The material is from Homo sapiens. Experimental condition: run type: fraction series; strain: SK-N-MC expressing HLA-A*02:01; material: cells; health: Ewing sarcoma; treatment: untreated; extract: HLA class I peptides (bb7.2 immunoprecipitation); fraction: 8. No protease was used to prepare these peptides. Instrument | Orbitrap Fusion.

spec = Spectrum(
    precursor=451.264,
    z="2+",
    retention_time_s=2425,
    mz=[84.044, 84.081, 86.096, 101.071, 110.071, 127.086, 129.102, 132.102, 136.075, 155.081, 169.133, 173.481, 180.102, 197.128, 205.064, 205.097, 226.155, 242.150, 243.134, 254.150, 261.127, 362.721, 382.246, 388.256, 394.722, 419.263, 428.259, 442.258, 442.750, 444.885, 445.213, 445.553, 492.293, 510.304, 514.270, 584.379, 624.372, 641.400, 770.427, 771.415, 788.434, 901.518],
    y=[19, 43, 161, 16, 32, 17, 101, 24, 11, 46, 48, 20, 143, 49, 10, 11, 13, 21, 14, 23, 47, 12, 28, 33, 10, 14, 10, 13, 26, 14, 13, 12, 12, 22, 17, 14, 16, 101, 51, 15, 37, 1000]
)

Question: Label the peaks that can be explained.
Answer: 132.102 y1 +L, 388.256 y3 +KQ, 584.379 y5 +PV, 641.400 y6 +G, 788.434 y7 +M(ox), 394.722 y7++, 261.127 b2 +LM(ox), 514.270 b5 +GPV, 770.427 b7 +KQ, 242.150 y2-H2O, 243.134 y2-NH3, 624.372 y6-NH3, 771.415 y7-NH3, 362.721 y7-CH4SO++, 197.128 b2-CH4SO, 254.150 b3-CH4SO, 419.263 prec-CH4SO++, 442.258 prec-H2O++, 442.750 prec-NH3++, 901.518 prec, 382.246 GPVK internal, 84.044 imm Q-NH3, 84.081 imm K-NH3, 86.096 imm L/I, 101.071 imm Q

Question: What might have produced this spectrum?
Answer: LM(ox)GPVKQL 0.99

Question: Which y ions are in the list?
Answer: y1, y3, y5, y6 and y7.

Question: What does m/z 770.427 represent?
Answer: What appears at m/z 770.427 is b7, namely the first 7 residues (LMGPVKQ), charge 1+.